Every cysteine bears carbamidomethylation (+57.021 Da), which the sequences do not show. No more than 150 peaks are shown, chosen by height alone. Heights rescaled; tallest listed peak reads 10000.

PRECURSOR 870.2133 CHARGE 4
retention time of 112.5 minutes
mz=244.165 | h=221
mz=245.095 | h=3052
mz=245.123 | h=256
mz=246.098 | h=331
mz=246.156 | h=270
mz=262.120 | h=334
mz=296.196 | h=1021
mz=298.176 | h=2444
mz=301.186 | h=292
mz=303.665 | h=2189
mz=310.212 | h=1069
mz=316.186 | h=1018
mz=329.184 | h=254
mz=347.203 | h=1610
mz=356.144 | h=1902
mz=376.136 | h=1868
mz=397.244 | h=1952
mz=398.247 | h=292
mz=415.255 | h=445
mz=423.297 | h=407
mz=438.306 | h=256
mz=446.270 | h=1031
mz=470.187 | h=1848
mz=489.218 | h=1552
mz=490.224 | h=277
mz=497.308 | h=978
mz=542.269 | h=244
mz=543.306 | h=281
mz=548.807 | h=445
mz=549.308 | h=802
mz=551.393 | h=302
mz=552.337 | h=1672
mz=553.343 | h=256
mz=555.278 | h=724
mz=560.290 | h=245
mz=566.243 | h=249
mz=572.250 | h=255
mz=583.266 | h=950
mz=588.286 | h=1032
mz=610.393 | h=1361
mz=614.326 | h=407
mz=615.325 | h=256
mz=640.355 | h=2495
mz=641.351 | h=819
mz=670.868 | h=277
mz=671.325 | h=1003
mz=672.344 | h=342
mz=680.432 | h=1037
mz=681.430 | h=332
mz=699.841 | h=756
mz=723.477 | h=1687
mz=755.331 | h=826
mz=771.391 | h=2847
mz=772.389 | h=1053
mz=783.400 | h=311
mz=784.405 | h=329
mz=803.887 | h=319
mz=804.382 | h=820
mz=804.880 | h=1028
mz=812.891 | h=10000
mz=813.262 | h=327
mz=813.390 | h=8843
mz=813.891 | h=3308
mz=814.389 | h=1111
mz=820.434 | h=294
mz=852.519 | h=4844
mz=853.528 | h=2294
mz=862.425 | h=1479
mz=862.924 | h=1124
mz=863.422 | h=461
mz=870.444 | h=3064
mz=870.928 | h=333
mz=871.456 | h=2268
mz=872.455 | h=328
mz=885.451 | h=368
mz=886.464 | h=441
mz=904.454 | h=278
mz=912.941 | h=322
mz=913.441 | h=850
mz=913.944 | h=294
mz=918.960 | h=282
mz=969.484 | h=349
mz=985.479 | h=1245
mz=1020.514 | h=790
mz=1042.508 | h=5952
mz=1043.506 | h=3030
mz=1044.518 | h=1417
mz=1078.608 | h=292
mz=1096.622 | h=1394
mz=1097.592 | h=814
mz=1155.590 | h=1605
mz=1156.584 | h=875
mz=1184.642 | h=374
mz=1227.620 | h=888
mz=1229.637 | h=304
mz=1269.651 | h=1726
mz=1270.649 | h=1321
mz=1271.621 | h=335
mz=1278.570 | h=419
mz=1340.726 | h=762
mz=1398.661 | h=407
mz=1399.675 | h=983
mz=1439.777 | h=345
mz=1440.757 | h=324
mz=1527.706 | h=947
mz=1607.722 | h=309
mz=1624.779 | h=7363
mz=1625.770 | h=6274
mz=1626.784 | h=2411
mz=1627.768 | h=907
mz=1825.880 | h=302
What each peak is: y_2 246.16, y_3 347.20, y_4 446.27, y_6 640.36, y_7 771.39, y_9 985.48, y_10 1042.51, y_11 1155.59, y_12 1269.65, y_13 1398.66, y_13(2+) 699.84, y_14 1527.71, y_15 1624.78, y_15(2+) 812.89, y_15(3+) 542.27, y_16(2+) 862.43, y_17(2+) 912.94, y_18(2+) 969.48, b_3 301.19, b_5 497.31, b_6 610.39, b_7 723.48, b_8 852.52, b_10(2+) 548.81, b_11(2+) 614.33, b_12 1340.73, b_12(2+) 670.87, y_15-H2O(2+) 803.89, y_15-NH3(2+) 804.38, b_10-H2O 1078.61, internal-PM(ox) 245.10, internal-TVP 298.18, internal-PVI 310.21, internal-TIT 316.19, internal-PEE 356.14, internal-PM(ox)M 376.14, internal-VTIT 415.26, internal-PVIL 423.30, internal-KPVI 438.31, internal-PEEN 470.19, internal-PM(ox)ML 489.22, internal-PVILE 552.34, internal-PM(ox)MLV 588.29, internal-PM(ox) iso1 246.10, internal-PM(ox)ML iso1 490.22, internal-PVILE iso1 553.34, y_7 iso1 772.39, y_15-NH3(2+) iso1 804.88, y_15(2+) iso1 813.39, y_15(2+) iso2 813.89, y_15(2+) iso3 814.39, b_8 iso1 853.53, y_16(2+) iso1 862.92, y_16(2+) iso2 863.42, y_10 iso1 1043.51, y_10 iso2 1044.52, y_11 iso1 1156.58, y_12 iso1 1270.65, y_15 iso1 1625.77, y_15 iso2 1626.78
Proposed peptide: TAKPVILEPM(ox)MLVTITVPEENLGDVMGHVTAR
Confidence: 95%
Molecular formula: C152H257N39O47S3; Calculated monoisotopic mass: 3476.8081 Da; Intensity explained: 76%; Cleavages seen: 23 of 31; Organism: Streptococcus mutans; Measured neutral mass: 3476.824 Da; Order not fixed by the main ion series: T1-K3, P4-V5, P9-M10, V13-T14, D24-V25, G27-H28, A31-R32

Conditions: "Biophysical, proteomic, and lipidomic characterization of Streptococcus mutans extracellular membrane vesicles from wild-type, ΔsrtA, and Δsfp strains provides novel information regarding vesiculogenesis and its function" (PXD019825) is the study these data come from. Sample species: Streptococcus mutans serotype C. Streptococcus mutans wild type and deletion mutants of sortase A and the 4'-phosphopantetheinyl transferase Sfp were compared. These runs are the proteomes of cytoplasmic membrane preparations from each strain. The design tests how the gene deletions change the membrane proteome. Experimental condition: material: cytoplasmic membrane; medium: Terleckyj defined medium; genotype: wild type. The enzyme used for digestion was trypsin. For these measurements the instrument was Q Exactive HF.